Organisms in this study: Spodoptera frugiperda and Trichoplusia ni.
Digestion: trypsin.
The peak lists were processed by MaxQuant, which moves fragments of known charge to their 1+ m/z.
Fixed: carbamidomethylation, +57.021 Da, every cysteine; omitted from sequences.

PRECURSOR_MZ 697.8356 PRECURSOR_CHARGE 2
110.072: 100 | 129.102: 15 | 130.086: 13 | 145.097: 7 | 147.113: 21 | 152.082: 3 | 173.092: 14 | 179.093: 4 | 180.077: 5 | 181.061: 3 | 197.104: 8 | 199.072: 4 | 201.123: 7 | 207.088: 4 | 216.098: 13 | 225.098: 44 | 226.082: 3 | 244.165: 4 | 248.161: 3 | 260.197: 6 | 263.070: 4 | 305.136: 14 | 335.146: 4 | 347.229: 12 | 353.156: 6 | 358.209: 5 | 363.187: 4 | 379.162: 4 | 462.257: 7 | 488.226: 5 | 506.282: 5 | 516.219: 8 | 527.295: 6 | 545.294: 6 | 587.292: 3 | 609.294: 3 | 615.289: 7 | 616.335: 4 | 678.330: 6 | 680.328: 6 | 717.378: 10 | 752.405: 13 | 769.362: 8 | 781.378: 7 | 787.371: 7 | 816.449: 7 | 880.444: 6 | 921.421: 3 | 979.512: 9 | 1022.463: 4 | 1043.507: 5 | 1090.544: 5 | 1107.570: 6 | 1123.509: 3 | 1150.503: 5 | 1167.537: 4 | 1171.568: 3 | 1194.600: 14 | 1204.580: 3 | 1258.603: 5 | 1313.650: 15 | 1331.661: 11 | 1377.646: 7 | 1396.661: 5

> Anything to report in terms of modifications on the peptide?
No, none.

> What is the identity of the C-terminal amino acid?
Lysine (K).

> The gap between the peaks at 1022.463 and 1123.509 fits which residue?
Peak-to-peak difference 101.046; matches threonine (T), residue mass 101.048.

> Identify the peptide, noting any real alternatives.
1) TAVTTSDDAAVDTK (99%)

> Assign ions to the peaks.
147.11 y1; 248.16 y2; 363.19 y3; 462.26 y4; 921.42 y9; 1022.46 y10; 1123.51 y11; 173.09 b2; 129.10 y1-18; 130.09 y1-17; 1204.58 y12-18; 145.10 a2; 244.17 a3